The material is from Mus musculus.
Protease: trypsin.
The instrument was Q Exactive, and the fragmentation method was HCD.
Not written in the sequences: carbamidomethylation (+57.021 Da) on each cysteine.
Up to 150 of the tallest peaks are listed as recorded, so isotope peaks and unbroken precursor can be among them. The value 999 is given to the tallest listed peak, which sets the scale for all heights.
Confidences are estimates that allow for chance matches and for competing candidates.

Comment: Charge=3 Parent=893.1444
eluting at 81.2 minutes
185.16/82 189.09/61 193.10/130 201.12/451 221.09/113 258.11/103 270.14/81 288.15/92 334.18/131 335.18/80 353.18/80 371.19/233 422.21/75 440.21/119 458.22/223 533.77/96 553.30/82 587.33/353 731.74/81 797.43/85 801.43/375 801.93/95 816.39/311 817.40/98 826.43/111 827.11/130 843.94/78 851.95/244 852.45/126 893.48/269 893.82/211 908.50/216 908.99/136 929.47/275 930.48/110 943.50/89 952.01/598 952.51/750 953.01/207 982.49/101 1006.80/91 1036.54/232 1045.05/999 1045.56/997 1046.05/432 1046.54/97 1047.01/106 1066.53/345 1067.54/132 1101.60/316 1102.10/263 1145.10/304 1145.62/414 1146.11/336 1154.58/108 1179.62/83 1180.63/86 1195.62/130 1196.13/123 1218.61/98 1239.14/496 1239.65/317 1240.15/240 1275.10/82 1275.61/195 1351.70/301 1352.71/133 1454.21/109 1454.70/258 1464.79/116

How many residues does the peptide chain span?
Residues: 24.

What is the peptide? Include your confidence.
SLSTSLWSLTHLTALHLNDNNLAR
Confidence in the match: 0.90

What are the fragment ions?
1045.05: y18 2+ | 1045.56: y18 2+ isotope | 952.51: y17 2+ isotope | 952.01: y17 2+ | 1239.14: y22 2+ | 201.12: b2 | 1046.05: y18 2+ 2nd isotope | 1145.62: y20 2+ isotope | 801.43: y14 2+ | 587.33: y5 | 1066.53: y9 | 1146.11: y20 2+ 2nd isotope | 1239.65: y22 2+ isotope | 1101.60: y19 2+ | 816.39: y7 | 1145.10: y20 2+ | 1351.70: y12 | 929.47: y8 | 1102.10: y19 2+ isotope | 851.95: y15 2+ | 1240.15: y22 2+ 2nd isotope | 371.19: b4-H2O | 1036.54: y18-NH3 2+ | 458.22: b5-H2O | 908.50: y16 2+ | 953.01: y17 2+ 2nd isotope | 1352.71: y12 isotope | 1067.54: y9 isotope | 1195.62: y21 2+ | 852.45: y15 2+ isotope | 1196.13: y21 2+ isotope | 1464.79: y13 | 826.43: y22 3+ | 817.40: y7 isotope | 533.77: y9 2+ | 801.93: y14 2+ isotope | 288.15: b3 | 943.50: y17-NH3 2+ | 1180.63: y10 isotope | 797.43: b15-H2O 2+ | 1179.62: y10 | 270.14: b3-H2O | 189.09: int ST